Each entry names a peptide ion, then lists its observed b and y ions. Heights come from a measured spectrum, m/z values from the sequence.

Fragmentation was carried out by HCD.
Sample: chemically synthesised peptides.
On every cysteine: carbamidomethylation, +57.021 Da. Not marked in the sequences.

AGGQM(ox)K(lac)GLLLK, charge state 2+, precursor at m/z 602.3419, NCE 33
129.07; 10 b2 / 147.11; 100 y1 / 186.09; 22 b3 / 260.20; 52 y2
373.28; 12 y3 / 543.39; 24 y5 / 743.50; 13 y6 / 890.54; 17 y7

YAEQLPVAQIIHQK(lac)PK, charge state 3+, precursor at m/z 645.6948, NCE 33
147.11; 10 y1 / 235.11; 42 b2 / 244.17; 28 y2 / 355.20; 3 y5^2
364.15; 14 b3 / 411.75; 1 y6^2 / 444.28; 11 y3 / 468.29; 2 y7^2
492.21; 9 b4 / 532.32; 6 y8^2 / 567.84; 21 y9^2 / 572.34; 15 y4
605.29; 7 b5 / 617.37; 9 y10^2 / 665.90; 100 y11^2 / 709.40; 32 y5
722.44; 21 y12^2 / 786.47; 2 y13^2 / 822.48; 33 y6 / 850.99; 4 y14^2
886.51; 4 y15^2 / 935.57; 20 y7 / 1063.63; 14 y8 / 1134.66; 31 y9
1233.73; 7 y10 / 1330.78; 32 y11 / 1443.87; 1 y12

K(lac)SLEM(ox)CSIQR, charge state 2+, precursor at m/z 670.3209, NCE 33
175.12; 100 y1 / 288.16; 79 b2 / 303.18; 34 y2 / 339.16; 6 b5^2
401.24; 41 b3 / 416.26; 12 y3 / 503.29; 27 y4 / 530.28; 10 b4
663.32; 16 y5

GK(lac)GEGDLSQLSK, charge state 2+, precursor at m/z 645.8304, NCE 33
147.11; 10 y1 / 234.14; 17 y2 / 258.14; 46 b2 / 315.17; 19 b3
347.23; 14 y3 / 444.21; 5 b4 / 475.29; 9 y4 / 501.23; 2 b5
562.32; 17 y5 / 616.26; 2 b6 / 617.32; 3 y11^2 / 675.40; 16 y6
729.34; 1 b7 / 790.43; 6 y7 / 847.45; 33 y8 / 976.49; 12 y9
1033.52; 100 y10

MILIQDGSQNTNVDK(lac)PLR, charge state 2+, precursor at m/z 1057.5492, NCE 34
175.12; 23 y1 / 245.13; 100 b2 / 288.20; 4 y2 / 358.22; 70 b3
385.26; 56 y3 / 471.30; 7 b4 / 585.37; 70 y4 / 599.36; 4 b5
700.40; 21 y5 / 799.47; 5 y6 / 913.51; 17 y7 / 1014.56; 11 y8
1128.60; 30 y9 / 1256.66; 15 y10 / 1343.69; 16 y11 / 1400.71; 48 y12
1515.74; 44 y13 / 1643.80; 35 y14 / 1756.88; 9 y15

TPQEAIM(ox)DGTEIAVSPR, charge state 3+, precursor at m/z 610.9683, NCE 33
175.12; 23 y1 / 199.11; 5 b2 / 272.17; 28 y2 / 327.17; 2 b3
359.20; 37 y3 / 456.21; 7 b4 / 458.27; 50 y4 / 527.25; 15 b5
529.31; 100 y5 / 640.33; 24 b6 / 642.39; 43 y6 / 771.44; 22 y7
787.37; 8 b7 / 872.48; 6 y8 / 902.39; 5 b8 / 929.51; 3 y9
959.41; 5 b9 / 1044.53; 2 y10 / 1060.46; 3 b10 / 1189.50; 10 b11